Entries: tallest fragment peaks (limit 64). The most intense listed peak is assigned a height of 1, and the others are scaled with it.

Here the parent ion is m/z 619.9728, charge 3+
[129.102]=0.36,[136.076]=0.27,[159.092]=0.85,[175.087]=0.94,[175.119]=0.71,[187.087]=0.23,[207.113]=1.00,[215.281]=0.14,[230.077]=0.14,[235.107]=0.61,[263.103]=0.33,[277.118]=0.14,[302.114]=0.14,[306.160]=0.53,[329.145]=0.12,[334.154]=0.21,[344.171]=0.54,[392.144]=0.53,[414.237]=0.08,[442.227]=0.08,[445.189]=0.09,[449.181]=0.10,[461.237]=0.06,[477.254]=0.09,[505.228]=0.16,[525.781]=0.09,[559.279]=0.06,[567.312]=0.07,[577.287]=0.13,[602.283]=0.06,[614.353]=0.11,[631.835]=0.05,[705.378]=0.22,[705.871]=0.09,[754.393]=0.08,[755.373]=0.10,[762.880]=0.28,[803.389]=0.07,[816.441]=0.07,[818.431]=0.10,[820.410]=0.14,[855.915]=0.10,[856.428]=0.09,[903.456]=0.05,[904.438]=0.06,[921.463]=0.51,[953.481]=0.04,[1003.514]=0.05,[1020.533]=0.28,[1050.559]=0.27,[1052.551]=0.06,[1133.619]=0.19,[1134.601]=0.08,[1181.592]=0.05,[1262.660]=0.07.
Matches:
1. FWDFELVTDKNSTQK [0.99]
Molecular formula: C85H124N20O27; Precursor error: +1.1 ppm; Backbone bonds with an ion: 10 of 14; Protein match: WD repeat-containing protein 3 (Wdr3, Q8BHB4); Location: 521-535; Residues the ladder does not order: N11-K15
Interpreted peaks: 159.092 = W immonium, 306.160 = a2, 392.144 = internal DFE, 921.463 = y8, 129.102 = y1-H2O, 762.880 = y13 2+, 1020.533 = y9, 705.378 = y6, 334.154 = b2, 1133.619 = y10, 505.228 = internal DFEL, 820.410 = y7, 577.287 = y5, 449.181 = b3, 855.915 = y14 2+, 1262.660 = y11, 567.312 = y10 2+, 803.389 = y7-NH3, 461.237 = y8 2+, 904.438 = y8-NH3, 559.279 = y5-H2O, 631.835 = y11 2+, 903.456 = y8-H2O, 1003.514 = y9-NH3

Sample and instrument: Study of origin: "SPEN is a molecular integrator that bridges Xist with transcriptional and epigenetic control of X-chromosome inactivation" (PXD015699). Source species: Mus musculus. The sample: material: nuclear extract; extract: GFP-trap immunoprecipitate. The proteins underwent trypsin digestion. Instrument: Q Exactive HF-X, HCD.